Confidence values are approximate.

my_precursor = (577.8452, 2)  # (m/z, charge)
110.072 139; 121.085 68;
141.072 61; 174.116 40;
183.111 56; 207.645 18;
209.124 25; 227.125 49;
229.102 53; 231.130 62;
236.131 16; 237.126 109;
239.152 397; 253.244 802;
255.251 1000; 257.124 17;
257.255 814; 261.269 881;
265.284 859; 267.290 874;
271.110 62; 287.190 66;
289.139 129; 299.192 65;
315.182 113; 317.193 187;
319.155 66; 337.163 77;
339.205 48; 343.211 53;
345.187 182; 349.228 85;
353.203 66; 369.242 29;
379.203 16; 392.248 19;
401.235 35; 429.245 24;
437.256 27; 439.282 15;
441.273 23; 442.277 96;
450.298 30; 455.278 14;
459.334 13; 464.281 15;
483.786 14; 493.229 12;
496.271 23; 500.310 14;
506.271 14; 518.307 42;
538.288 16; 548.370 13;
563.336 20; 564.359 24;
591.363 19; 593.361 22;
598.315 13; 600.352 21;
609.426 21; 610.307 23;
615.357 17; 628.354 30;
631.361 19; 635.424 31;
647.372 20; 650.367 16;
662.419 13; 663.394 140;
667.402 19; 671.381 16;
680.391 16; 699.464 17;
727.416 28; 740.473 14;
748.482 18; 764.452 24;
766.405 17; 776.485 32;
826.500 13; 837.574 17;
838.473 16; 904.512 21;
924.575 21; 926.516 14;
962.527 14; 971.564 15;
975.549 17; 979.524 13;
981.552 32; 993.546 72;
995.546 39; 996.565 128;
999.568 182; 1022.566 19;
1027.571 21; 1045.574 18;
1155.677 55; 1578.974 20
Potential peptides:
  (+304.21)-SLSALFGR (high, 90%)
Elemental formula: C46[13C]7H88N12[15N]2O14; Theoretical neutral mass: 1153.6780 Da; Error: -1.9 ppm; Bonds covered: 5 of 7; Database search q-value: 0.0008
Explained peaks: y3 379.203; b1 392.248; y5 563.336; a3 564.359; y6 650.367; b4 663.394; b5 776.485

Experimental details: Sample from Cricetulus griseus. Recorded for this sample: run type: fraction series; strain: CHO-K1 GS; material: cells; extract: tryptic peptides, high pH reversed-phase fraction; fraction: fraction 4. Proteins were cut into peptides with trypsin. MS used: timsTOF Pro.